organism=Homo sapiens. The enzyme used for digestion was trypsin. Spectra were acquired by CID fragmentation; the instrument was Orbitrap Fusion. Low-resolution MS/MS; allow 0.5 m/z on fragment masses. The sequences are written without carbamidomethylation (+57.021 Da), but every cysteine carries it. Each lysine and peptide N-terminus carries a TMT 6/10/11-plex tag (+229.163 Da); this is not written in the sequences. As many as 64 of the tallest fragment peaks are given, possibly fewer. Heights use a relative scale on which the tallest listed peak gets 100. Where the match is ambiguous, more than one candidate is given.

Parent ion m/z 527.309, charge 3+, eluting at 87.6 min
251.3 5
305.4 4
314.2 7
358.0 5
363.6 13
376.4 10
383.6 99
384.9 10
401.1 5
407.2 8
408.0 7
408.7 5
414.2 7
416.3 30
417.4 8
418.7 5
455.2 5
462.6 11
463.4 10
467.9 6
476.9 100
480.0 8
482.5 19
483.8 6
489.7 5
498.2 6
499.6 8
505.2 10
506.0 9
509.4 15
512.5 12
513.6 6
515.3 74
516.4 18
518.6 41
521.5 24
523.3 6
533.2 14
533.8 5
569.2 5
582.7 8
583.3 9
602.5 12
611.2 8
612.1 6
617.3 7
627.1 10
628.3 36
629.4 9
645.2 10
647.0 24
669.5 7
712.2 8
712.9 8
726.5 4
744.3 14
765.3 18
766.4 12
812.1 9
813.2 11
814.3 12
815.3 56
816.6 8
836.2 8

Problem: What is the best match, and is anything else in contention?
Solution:
1. ENATVAHLVGALR (0.99)

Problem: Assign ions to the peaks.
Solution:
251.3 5 unassigned
305.4 4 unassigned
314.2 7 unassigned
358.0 5 unassigned
363.6 13 unassigned
376.4 10 unassigned
383.6 99 y7++
384.9 10 unassigned
401.1 5 unassigned
407.2 8 unassigned
408.0 7 unassigned
408.7 5 unassigned
414.2 7 unassigned
416.3 30 y4
417.4 8 y4 M+1
418.7 5 y8++
455.2 5 b2-H2O
462.6 11 unassigned
463.4 10 unassigned
467.9 6 unassigned
476.9 100 b7++
480.0 8 unassigned
482.5 19 unassigned
483.8 6 unassigned
489.7 5 unassigned
498.2 6 y5-NH3
499.6 8 unassigned
505.2 10 unassigned
506.0 9 unassigned
509.4 15 unassigned
512.5 12 unassigned
513.6 6 unassigned
515.3 74 y5
516.4 18 y5 M+1
518.6 41 y10++
521.5 24 p-H2O+++
523.3 6 unassigned
533.2 14 b8++
533.8 5 unassigned
569.2 5 unassigned
582.7 8 b9++
583.3 9 unassigned
602.5 12 unassigned
611.2 8 y12++ or b10++
612.1 6 unassigned
617.3 7 unassigned
627.1 10 unassigned
628.3 36 y6
629.4 9 y6 M+1
645.2 10 b4
647.0 24 b11++
669.5 7 unassigned
712.2 8 unassigned
712.9 8 unassigned
726.5 4 unassigned
744.3 14 b5
765.3 18 unassigned
766.4 12 unassigned
812.1 9 unassigned
813.2 11 unassigned
814.3 12 unassigned
815.3 56 b6
816.6 8 unassigned
836.2 8 unassigned